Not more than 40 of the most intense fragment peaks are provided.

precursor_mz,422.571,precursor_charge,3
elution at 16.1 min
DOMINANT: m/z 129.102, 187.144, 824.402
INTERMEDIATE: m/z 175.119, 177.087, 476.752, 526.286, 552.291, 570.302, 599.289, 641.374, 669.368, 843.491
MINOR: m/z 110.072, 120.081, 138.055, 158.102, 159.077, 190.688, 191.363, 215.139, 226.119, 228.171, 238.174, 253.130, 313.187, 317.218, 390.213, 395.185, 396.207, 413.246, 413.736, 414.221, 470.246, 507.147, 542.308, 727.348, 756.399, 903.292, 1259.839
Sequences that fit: {"TIVKPQESAHR": "99%"}
Modifications: none; Chemical formula: C54H92N18O17; Calculated monoisotopic mass: 1264.6888 Da; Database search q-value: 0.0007; Species: Homo sapiens; Precursor neutral mass: 1264.691 Da
Explained peaks:
175.119,y1
470.246,y4
599.289,y5
727.348,y6
824.402,y7
476.752,y8++
526.286,y9++
215.139,b2
187.144,a2
159.077,SA internal
226.119,PQ internal
228.171,VK internal
110.072,immonium H

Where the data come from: The biological material was derived from Homo sapiens. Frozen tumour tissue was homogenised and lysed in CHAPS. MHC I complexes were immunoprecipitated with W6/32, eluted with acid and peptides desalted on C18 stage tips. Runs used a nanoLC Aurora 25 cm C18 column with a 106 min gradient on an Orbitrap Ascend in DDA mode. Conditions of this sample: material: primary tumor tissue (colon); clinical group: colorectal adenocarcinoma; extract: HLA class I peptides (W6/32 immunoprecipitation). Measurement was carried out with no protease digestion. The experiment used Orbitrap Ascend as its mass spectrometer.